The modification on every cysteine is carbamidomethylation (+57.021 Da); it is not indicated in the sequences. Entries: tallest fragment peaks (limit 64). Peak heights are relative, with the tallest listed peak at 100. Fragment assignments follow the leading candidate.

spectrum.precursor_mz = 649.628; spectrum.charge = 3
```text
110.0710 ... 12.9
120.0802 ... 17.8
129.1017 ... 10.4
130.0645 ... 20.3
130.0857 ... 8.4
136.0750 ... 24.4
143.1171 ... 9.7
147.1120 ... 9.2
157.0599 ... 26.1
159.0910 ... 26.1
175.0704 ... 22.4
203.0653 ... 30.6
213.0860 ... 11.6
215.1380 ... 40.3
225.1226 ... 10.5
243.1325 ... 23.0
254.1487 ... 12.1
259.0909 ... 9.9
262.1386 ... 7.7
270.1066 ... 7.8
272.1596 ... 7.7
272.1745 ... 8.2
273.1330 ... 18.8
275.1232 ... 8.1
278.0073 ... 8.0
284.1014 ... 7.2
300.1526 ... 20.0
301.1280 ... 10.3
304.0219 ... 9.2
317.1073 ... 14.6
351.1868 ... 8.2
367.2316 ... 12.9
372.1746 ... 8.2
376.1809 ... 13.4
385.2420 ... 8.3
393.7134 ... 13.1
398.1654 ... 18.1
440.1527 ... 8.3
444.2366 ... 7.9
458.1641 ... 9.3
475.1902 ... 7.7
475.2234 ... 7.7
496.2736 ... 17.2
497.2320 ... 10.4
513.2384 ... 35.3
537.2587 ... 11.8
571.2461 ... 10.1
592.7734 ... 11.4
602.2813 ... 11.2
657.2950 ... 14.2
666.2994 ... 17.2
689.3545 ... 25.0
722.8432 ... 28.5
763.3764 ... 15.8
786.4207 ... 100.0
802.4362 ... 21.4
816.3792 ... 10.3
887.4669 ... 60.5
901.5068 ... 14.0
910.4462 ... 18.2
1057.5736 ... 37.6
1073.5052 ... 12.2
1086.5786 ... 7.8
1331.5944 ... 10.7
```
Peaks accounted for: 147.1120 (y1), 262.1386 (y2), 376.1809 (y3), 513.2384 (y4), 763.3764 (y6), 910.4462 (y7), 1073.5052 (y8), 537.2587 (y8 2+), 1331.5944 (y10), 666.2994 (y10 2+), 722.8432 (y11 2+), 203.0653 (b2), 317.1073 (b3), 129.1017 (y1-H2O), 130.0857 (y1-NH3), 592.7734 (y9-H2O 2+), 657.2950 (y10-H2O 2+), 175.0704 (a2), 372.1746 (int LEE), 110.0710 (imm(H)), 120.0802 (imm(F)), 136.0750 (imm(Y)), 159.0910 (imm(W))
Best hit: SDNWLEEYFLHHNDK
Confidence: firm, 99%
Lower-ranked matches: n/a
Formula: C88H119N23O28
Calculated mass: 1945.8595 Da
Bond coverage: 11 of 14
Protein: Riboflavin-binding protein-like (LOC116308411, A0A6P8J4S3)
Measured neutral mass: 1945.862 Da
Order taken from the database: S1-D2, L10-H11

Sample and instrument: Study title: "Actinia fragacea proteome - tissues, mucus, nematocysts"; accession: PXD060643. The sample comes from Actinia fragacea. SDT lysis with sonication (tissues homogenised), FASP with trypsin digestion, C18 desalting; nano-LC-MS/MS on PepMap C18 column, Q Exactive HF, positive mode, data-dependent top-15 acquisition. Sample conditions: extract: SDT buffer protein extract, trypsin digest. Protein digestion was performed with trypsin. The experiment used Q Exactive HF as its mass spectrometer.